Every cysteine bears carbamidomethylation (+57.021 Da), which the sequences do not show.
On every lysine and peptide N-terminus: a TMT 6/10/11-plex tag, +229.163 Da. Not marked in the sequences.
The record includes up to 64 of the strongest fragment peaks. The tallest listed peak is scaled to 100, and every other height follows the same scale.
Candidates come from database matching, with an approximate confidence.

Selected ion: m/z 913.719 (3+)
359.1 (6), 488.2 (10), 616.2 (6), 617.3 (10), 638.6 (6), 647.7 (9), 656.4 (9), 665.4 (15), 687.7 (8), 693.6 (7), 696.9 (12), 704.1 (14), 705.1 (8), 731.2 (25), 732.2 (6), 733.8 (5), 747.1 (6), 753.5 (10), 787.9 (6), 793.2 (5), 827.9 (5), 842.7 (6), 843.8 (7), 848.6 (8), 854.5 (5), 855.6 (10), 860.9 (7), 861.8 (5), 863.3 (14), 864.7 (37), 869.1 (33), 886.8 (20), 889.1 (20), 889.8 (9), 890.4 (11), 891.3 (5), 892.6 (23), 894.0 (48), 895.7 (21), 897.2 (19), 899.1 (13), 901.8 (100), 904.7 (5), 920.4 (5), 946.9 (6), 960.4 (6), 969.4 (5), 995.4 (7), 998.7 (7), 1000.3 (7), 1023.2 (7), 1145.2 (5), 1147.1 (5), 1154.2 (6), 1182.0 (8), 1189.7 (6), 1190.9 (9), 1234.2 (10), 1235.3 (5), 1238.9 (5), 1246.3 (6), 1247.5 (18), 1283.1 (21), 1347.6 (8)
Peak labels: 359.1 (y3), 488.2 (y4), 617.3 (y5), 704.1 (y6), 920.4 (y8), 696.9 (y12^2+), 747.1 (y13^2+), 855.6 (y15^2+), 899.1 (y16^2+), 616.2 (b4), 731.2 (b5), 1246.3 (b10), 1347.6 (b11), 793.2 (b13^2+), 1190.9 (b20^2+), 1247.5 (b21^2+), 1283.1 (b22^2+), 647.7 (y12-98^2+), 687.7 (y12-18^2+), 889.8 (y16-18^2+), 665.4 (b11-18^2+), 787.9 (b14-98^2+), 827.9 (b14-18^2+), 969.4 (b17-98^2+), 1182.0 (b20-18^2+), 1234.2 (b22-98^2+), 901.8 (b15-18^2+ or b15-17^2+), 705.1 (y6 M+1), 732.2 (b5 M+1)
Peptide: SLGEDPDSDTTGT(+79.97)SM(+15.99)SESEELAR
Certainty: long shot
Also possible: SLGEDPDSDTTGTS(+79.97)M(+15.99)SESEELAR [long shot]; SLGEDPDSDTT(+79.97)GTSM(+15.99)SESEELAR [long shot]; SLGEDPDSDT(+79.97)TGTSM(+15.99)SESEELAR [long shot]

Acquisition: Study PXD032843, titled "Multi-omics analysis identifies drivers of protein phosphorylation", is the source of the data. Sample origin: Mus musculus. Sample details: strain: Collaborative Cross strains (mixed in multiplex); material: liver; treatment: fasted 6 hours; extract: Fe-NTA phosphopeptide enrichment; multiplexed samples: male and female mice of 58 Collaborative Cross strains plus pooled reference. The proteins underwent trypsin digestion. For these spectra the fragmentation method was CID. MS2 resolution: low (0.5 m/z tolerance).